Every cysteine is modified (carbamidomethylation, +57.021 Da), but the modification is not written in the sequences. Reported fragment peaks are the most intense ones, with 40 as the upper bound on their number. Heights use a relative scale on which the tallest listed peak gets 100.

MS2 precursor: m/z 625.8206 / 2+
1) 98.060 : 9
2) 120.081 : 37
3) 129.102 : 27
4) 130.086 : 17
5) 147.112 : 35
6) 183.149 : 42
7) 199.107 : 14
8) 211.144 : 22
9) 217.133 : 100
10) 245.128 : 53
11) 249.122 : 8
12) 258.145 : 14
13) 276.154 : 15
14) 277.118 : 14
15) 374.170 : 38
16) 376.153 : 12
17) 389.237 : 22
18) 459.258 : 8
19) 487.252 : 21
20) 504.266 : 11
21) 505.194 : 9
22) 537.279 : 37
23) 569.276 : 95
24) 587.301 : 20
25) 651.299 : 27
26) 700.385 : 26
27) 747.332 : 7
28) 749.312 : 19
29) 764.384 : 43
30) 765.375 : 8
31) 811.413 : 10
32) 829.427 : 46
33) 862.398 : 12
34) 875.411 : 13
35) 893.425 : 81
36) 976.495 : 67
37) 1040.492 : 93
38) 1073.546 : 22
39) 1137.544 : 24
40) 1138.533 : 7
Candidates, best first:
1. IPFEIM[+15.9949]DLEK, 99%
Formula: C57H91N11O18S
Error: +0.2 ppm
Intensity explained: 95%
Neutral mass: 1249.627 Da
Order taken from the database: none
Interpreted peaks:
internal PF-CO	217.133
y9 2+	569.276
y8	1040.492
y7	893.425
y8-CH4SO	976.495
internal PF	245.128
y7-CH4SO	829.427
y6	764.384
a2	183.149
internal PFE	374.170
y9-CH4SO 2+	537.279
immonium F	120.081
y1	147.112
y1-H2O	129.102
y5	651.299
y6-CH4SO	700.385
y9	1137.544
y9-CH4SO	1073.546
y3	389.237
b2	211.144
b4	487.252
y5-CH4SO	587.301
internal PFEIM[+15.9949]D	749.312
y1-NH3	130.086
y2	276.154
y2-H2O	258.145
internal FE	277.118
y7-H2O	875.411
b7	862.398
internal IM[+15.9949]D	376.153
y4	504.266
internal EIM[+15.9949]D	505.194
internal FE-CO	249.122
a4	459.258

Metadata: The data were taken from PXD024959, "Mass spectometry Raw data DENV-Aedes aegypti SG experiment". The study's record names Aedes aegypti and Dengue virus. Protease: trypsin.